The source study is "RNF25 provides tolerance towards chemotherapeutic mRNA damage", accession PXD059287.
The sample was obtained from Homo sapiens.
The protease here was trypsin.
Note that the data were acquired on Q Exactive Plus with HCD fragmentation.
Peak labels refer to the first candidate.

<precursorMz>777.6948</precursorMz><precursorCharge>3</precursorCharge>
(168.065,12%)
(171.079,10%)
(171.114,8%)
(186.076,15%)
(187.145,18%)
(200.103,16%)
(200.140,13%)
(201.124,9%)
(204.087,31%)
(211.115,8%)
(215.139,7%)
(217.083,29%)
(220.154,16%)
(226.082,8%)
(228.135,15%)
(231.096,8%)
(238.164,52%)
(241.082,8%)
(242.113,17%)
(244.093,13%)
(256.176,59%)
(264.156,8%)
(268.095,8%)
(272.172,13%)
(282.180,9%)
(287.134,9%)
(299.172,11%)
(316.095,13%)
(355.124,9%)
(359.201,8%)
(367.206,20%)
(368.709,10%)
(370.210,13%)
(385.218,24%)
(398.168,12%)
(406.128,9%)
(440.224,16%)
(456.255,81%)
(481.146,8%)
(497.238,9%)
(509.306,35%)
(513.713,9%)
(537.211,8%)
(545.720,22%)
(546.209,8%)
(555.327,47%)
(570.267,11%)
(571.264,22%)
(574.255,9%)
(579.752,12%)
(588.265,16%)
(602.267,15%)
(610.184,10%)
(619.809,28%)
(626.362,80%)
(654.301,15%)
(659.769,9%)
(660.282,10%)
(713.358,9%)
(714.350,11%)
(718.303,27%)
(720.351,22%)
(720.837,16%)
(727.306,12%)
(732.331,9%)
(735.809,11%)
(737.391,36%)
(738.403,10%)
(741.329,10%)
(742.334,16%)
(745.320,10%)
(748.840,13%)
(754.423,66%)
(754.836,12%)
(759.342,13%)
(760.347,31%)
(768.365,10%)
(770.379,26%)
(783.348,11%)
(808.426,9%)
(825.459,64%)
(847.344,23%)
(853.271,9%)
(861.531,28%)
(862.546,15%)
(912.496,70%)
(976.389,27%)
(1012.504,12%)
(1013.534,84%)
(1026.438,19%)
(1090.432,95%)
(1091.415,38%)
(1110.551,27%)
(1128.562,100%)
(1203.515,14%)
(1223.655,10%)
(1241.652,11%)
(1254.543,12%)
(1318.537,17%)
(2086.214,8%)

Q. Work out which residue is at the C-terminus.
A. Residue: lysine (K).

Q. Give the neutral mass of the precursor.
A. With 1.00728 as the proton mass, (m/z − 1.00728) × 3 = 2330.063 Da.

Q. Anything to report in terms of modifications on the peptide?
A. Yes, it has a heavy SILAC label on K2, oxidation on M6 and a heavy SILAC label on K21.

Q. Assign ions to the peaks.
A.
mz,ion
1128.562,y11
1090.432,b9
1013.534,y10
456.255,y4
626.362,y6
912.496,y9
754.423,y7
825.459,y8
256.176,y2
238.164,b2
555.327,y5
737.391,y7-NH3
217.083,DT internal
718.303,b6
976.389,b8
1110.551,y11-H2O
385.218,y3
847.344,b7
545.720,b9++
571.264,b5
367.206,y3-H2O
1026.438,b9-CH4SO
1318.537,b11
440.224,b4
200.103,AQ internal
220.154,b2-H2O
602.267,b10++
654.301,b6-CH4SO
228.135,NI internal
1203.515,b10
200.140,NI-CO internal
370.210,AQAV internal
244.093,EN internal
1254.543,b11-CH4SO
299.172,QAV internal
1241.652,y12
783.348,b7-CH4SO
368.709,y7-H2O++
287.134,SAQ internal
659.769,b11++
808.426,y8-NH3
406.128,M[+15.9949]EE internal
226.082,EN-H2O internal
537.211,b9-NH3++
171.114,AV internal
231.096,ET internal
481.146,SDMM[+15.9949] internal

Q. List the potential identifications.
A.
* TK[+8.0142]SDMM[+15.9949]EENIDTSAQAVAETK[+8.0142]: 0.95

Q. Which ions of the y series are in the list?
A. y2, y3, y4, y5, y6, y7, y8, y9, y10, y11 and y12.